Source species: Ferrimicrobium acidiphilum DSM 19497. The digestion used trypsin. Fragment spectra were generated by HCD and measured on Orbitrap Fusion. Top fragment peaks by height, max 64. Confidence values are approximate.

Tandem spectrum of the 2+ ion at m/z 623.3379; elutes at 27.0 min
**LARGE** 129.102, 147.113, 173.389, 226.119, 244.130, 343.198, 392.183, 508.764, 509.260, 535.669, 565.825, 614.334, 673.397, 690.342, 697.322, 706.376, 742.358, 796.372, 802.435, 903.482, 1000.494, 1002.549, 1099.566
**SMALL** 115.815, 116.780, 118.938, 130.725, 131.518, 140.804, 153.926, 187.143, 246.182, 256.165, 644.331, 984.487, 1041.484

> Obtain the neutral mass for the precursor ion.
1244.661 Da, from (m/z − 1.00728) × 2.

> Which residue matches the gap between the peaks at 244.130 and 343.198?
A residue mass of 99.068, that of valine (V), matches the observed gap of 99.068.

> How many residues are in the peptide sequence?
Its length is 11 residues.

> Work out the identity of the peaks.
903.48 y8; 1002.55 y9; 343.20 b3; 244.13 b2; 226.12 b2-H2O; 614.33 parent-H2O^2+; 802.44 y7; 1000.49 b9; 565.83 y10^2+; 129.10 y1-H2O; 1099.57 b10; 147.11 y1; 644.33 b6; 246.18 y2

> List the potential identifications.
DKVTEALNEVK (confidence 99%)

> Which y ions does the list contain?
y1, y2, y7, y8, y9 and y10.

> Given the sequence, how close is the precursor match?
Calc. m/z 623.3379, error 0.0 ppm.

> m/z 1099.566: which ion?
Peak at m/z 1099.566, assigned b10: the first 10 residues (DKVTEALNEV), charge 1+.

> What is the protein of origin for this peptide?
Chaperone protein DnaK (dnaK, A0A0D8FY77), residues 535 to 545.